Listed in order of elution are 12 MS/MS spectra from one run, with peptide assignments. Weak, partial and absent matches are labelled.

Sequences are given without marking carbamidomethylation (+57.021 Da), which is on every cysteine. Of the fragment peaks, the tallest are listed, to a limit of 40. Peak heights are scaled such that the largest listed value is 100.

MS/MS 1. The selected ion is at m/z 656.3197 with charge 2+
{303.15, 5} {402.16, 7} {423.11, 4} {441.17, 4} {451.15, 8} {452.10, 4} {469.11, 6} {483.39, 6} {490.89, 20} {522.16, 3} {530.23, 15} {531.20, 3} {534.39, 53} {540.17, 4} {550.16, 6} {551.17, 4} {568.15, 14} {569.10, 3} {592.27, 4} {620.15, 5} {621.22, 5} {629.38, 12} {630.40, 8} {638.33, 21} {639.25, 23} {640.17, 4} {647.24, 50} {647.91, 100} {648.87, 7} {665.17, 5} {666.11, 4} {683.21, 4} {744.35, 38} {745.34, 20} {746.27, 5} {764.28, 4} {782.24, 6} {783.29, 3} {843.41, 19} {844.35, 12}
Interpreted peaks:
303.15,y2
402.16,y3
530.23,y4
629.38,y5
744.35,y6
843.41,y7
490.89,y8^2
534.39,y9^2
469.11,b4
568.15,b5
683.21,b6
782.24,b7
451.15,b4-18
550.16,b5-18
665.17,b6-18
764.28,b7-18
441.17,a4
540.17,a5
647.24,prec-18^2
531.20,y4+i
569.10,b5+i
745.34,y6+i
783.29,b7+i
844.35,y7+i
Best hit: EDSHVDVQVQR, confident, 99%
Chemical formula: C53H86N18O21
Precursor mass error: +2.6 ppm
Intensity explained: 61%
Neutral mass: 1310.625 Da

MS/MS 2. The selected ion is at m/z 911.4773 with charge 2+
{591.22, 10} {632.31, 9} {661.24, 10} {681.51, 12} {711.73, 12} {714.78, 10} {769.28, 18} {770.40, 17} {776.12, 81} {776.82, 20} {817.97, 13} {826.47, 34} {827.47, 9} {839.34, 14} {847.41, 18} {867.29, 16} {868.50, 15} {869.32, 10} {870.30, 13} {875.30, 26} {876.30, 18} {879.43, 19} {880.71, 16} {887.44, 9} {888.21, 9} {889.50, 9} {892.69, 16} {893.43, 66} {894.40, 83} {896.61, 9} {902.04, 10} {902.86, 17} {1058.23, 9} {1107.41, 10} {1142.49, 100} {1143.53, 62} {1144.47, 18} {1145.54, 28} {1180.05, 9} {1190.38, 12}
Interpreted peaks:
632.31,y5
769.28,y6
776.12,y13^2
826.47,y14^2
1190.38,b11
Best hit: VATPEQAQEVHSELRK, fairly confident, 90%
Chemical formula: C77H128N24O27
Precursor mass error: +1.1 ppm
Intensity explained: 17%
Neutral mass: 1820.940 Da

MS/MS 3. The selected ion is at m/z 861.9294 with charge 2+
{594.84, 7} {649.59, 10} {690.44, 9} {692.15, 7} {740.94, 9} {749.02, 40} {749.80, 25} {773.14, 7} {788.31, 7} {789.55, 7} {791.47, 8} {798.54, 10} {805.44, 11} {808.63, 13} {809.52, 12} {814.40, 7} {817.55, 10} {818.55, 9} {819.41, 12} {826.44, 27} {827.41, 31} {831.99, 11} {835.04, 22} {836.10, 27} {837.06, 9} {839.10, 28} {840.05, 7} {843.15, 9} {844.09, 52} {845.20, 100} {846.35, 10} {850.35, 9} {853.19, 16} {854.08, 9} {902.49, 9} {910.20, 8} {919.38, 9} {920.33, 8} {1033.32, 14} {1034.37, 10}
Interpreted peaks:
805.44,y7
919.38,y9
1033.32,y10
749.02,y15^2
690.44,b7
788.31,y7-17
853.19,prec-18^2
1034.37,y10+i
Best hit: IIYGGSVNGGNCAELAK, fairly confident, 90%
Chemical formula: C73H119N21O25S
Precursor mass error: +2.1 ppm
Intensity explained: 18%
Neutral mass: 1721.844 Da

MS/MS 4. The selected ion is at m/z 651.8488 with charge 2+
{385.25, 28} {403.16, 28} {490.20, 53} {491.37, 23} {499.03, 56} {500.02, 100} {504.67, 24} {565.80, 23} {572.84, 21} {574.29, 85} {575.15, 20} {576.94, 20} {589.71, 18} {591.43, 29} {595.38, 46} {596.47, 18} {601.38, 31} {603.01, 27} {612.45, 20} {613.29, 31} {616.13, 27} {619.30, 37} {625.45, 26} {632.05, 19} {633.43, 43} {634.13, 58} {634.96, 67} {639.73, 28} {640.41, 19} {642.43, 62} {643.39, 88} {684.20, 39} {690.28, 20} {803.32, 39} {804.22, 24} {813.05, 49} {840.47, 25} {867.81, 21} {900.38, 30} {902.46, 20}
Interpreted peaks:
403.16,y3
490.20,y4
619.30,y5
690.28,y6
803.32,y7
902.46,y8
613.29,b6
684.20,b7
900.38,b9
491.37,y4+i
804.22,y7+i
Best hit: DLTAVIAESQQK, confident, 99%
Chemical formula: C55H95N15O21
Precursor mass error: +0.3 ppm
Intensity explained: 24%
Neutral mass: 1301.683 Da

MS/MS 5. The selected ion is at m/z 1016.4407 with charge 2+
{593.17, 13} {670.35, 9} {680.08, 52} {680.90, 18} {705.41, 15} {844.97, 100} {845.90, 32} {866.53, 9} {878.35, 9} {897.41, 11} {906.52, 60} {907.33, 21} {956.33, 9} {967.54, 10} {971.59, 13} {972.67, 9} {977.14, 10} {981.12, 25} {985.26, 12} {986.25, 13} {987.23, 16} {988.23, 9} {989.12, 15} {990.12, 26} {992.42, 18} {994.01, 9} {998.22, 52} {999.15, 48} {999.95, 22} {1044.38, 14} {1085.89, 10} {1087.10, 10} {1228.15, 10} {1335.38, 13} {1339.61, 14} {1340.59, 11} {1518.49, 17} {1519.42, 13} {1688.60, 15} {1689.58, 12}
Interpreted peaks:
593.17,y5
680.08,y6
987.23,y9
1044.38,y10
1335.38,y13
906.52,y17^2
897.41,y17-18^2
1518.49,b15-18
680.90,y6+i
1519.42,b15-18+i
Best hit: GYPDTYSGFGSGYSPASYR, fairly confident, 90%
Chemical formula: C92H122N22O31
Precursor mass error: +1.1 ppm
Intensity explained: 28%
Neutral mass: 2030.867 Da

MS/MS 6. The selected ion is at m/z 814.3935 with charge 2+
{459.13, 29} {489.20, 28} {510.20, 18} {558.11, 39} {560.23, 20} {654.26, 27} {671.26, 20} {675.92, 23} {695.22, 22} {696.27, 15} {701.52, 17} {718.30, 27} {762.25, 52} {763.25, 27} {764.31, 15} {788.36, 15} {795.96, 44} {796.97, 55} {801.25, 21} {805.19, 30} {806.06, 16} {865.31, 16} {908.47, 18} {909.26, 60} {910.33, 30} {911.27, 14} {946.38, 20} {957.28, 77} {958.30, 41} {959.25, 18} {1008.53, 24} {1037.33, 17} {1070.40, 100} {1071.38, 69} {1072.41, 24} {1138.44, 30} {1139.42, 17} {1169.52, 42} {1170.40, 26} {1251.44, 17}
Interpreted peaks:
510.20,y4
695.22,y6
957.28,y8
1070.40,y9
1169.52,y10
459.13,b4
558.11,b5
671.26,b6
654.26,b6-17
801.25,b7-17
805.19,prec-18^2
958.30,y8+i
1071.38,y9+i
1170.40,y10+i
Best hit: VNNMVLFDNATFDK, fairly confident, 90%
Chemical formula: C72H110N18O23S
Precursor mass error: +0.8 ppm
Intensity explained: 46%
Neutral mass: 1626.772 Da

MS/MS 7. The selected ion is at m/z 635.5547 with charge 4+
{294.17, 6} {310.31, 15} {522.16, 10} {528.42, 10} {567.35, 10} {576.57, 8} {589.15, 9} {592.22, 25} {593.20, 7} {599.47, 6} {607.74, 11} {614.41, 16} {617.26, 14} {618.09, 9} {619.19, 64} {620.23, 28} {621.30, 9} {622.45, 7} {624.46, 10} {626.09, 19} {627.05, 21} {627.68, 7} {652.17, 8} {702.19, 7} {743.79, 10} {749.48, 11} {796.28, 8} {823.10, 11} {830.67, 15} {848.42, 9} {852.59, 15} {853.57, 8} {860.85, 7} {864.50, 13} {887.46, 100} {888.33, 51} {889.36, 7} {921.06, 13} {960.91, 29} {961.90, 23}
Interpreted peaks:
294.17,y2
522.16,y4
619.19,y5
310.31,y5^2
823.10,y13^2
830.67,b13^2
887.46,b14^2
592.22,b14^3
960.91,b15^2
620.23,y5+i
Best hit: YIEDM[+15.9949]INHHLDVYNFPLDFK, fairly confident, 90%
Chemical formula: C118H167N27O34S
Precursor mass error: +0.3 ppm
Intensity explained: 45%
Neutral mass: 2538.190 Da

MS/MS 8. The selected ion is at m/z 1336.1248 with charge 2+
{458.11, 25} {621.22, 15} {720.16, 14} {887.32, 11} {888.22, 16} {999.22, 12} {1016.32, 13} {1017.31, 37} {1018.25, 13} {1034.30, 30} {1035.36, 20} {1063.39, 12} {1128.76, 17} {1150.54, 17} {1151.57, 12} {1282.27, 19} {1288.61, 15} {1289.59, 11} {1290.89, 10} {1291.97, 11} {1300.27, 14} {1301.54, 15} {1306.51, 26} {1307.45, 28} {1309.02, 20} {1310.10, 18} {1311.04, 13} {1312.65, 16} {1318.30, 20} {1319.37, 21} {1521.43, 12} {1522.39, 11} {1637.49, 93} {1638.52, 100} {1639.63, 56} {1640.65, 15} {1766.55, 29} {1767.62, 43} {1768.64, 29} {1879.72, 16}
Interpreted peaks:
458.11,y4
621.22,y5
1150.54,y10
1306.51,y12
1637.49,y15
1766.55,y16
1879.72,y17
1307.45,y23^2
1034.30,b9
1521.43,b14
1288.61,y12-18
887.32,b8-18
888.22,b8-17
1016.32,b9-18
1017.31,b9-17
1018.25,b9-17+i
1035.36,b9+i
1151.57,y10+i
1289.59,y12-18+i
1522.39,b14+i
1638.52,y15+i
Best hit: GDQTNFEIEPSFGVEASELYPDVK, fairly confident, 90%
Chemical formula: C119H175N27O43
Precursor mass error: +0.5 ppm
Intensity explained: 59%
Neutral mass: 2670.235 Da

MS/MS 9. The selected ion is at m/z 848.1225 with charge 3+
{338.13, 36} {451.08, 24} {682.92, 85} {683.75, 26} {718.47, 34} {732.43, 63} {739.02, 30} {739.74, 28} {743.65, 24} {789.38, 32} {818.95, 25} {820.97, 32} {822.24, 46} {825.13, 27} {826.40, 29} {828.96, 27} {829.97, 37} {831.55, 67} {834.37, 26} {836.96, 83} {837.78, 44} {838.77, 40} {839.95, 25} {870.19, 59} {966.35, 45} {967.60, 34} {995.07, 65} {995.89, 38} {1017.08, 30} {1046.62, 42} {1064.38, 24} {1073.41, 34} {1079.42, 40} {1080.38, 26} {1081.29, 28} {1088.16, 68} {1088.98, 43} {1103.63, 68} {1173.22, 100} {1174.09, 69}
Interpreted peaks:
338.13,y2
451.08,y3
966.35,y8
1079.42,y9
836.96,y15^2
682.92,b14^2
789.38,b16^2
1046.62,b21^2
834.37,y7-17
1080.38,y9+i
Best hit: AAVSALQTQPIVNAVIDGDDIIYR, fairly confident, 90%
Chemical formula: C112H184N30O37
Precursor mass error: +0.7 ppm
Intensity explained: 26%
Neutral mass: 2541.346 Da

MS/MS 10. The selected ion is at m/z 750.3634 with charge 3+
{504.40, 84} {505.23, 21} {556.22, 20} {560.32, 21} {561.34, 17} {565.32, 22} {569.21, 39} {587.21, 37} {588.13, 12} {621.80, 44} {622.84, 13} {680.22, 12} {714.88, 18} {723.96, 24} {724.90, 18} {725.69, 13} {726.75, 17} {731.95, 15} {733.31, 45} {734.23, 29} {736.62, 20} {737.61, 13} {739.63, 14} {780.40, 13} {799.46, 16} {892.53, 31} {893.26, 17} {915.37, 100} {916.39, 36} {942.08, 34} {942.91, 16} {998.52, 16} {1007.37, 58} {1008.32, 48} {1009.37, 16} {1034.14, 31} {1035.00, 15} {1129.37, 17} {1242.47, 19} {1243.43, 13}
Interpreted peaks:
680.22,y5
1007.37,y8
504.40,y8^2
1129.37,b11
1242.47,b12
621.80,b12^2
893.26,y7-17
556.22,b11-18^2
726.75,b14-18^2
565.32,y4 or b11^2
1243.43,b12+i
Best hit: SDAQGEVIESLLPMVDNFER, fairly confident, 90%
Chemical formula: C96H153N25O35S
Precursor mass error: +0.1 ppm
Intensity explained: 30%
Neutral mass: 2248.068 Da

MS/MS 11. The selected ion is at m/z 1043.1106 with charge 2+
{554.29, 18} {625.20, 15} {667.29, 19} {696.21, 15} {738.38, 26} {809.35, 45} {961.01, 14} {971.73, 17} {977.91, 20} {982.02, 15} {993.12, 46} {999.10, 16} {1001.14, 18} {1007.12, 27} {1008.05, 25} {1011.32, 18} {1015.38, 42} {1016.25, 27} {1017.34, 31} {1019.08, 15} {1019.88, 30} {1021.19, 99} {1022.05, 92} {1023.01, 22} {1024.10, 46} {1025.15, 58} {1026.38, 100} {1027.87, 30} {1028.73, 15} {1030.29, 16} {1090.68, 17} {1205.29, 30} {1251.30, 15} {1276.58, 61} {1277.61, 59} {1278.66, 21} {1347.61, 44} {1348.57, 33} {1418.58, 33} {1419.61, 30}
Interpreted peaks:
1276.58,y11
1347.61,y12
1418.58,y13
554.29,b7
667.29,b8
738.38,b9
809.35,b10
1277.61,y11+i
1348.57,y12+i
1419.61,y13+i
Best hit: AAIAGGLIAAPVIGWSLYTLK, fairly confident, 90%
Chemical formula: C100H161N23O25
Precursor mass error: +1.6 ppm
Intensity explained: 28%
Neutral mass: 2084.207 Da

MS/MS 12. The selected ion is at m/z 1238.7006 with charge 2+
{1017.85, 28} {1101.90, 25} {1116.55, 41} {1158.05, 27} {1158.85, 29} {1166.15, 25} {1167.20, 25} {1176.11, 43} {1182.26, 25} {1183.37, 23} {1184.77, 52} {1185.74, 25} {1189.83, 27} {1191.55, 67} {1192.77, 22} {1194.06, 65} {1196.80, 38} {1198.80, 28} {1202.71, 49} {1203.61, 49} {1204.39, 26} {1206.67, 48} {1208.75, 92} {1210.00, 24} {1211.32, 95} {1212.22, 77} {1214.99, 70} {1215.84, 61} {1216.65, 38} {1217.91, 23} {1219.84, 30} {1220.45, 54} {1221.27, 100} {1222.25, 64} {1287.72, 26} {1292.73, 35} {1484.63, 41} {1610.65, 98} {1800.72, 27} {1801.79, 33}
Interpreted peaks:
1287.72,y12
1800.72,y17
1189.83,b11
1801.79,y17+i
Best hit: [-17.0265]-QKPLLIVAEDVDSEALATLILNK, tentative, 60%
Neutral mass: 2475.387 Da

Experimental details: Proteins were digested with trypsin. For these spectra the fragmentation method was CID. Fragment masses are of low resolution, good to about 0.5 m/z.